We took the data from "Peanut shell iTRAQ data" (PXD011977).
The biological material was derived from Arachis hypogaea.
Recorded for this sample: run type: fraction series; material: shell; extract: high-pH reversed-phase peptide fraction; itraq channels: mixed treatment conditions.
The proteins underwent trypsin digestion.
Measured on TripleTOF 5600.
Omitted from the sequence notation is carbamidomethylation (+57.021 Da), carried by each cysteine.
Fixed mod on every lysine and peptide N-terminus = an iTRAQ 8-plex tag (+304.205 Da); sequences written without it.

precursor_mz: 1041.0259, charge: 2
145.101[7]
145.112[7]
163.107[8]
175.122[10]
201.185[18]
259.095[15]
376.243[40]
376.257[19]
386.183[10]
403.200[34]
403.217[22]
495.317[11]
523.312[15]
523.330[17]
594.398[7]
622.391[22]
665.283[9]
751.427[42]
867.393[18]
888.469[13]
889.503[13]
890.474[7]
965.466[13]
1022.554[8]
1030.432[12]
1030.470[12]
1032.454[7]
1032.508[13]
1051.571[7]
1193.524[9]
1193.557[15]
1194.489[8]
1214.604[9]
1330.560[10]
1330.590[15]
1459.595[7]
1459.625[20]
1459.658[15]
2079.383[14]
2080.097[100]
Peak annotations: 175.12 (y1 +R) | 403.20 (y3 +NN) | 867.39 (y7) | 1030.47 (y8 +Y) | 1193.52 (y9 +Y) | 1330.59 (y10 +H) | 1459.63 (y11 +E) | 376.24 (b1 +A) | 523.31 (b2 +F) | 622.39 (b3 +V) | 751.43 (b4 +E) | 1051.57 (b6 +HY) | 1214.60 (b7 +Y) | 386.18 (y3-NH3) | 495.32 (a2) | 594.40 (a3) | 1032.51 (prec-NH3 2+)
Putative peptide: AFVEHYYTTFDNNR [near certain, 99%]
Modifications: only the fixed ones; Elemental formula: C88[13C]7H133N24[15N]O28; Monoisotopic mass: 2079.9957 Da; Precursor mass error: +20.0 ppm; Intensity explained: 45%; Backbone bonds with an ion: 9 of 13; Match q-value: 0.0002; Organism: Arachis hypogaea; Precursor neutral mass: 2080.037 Da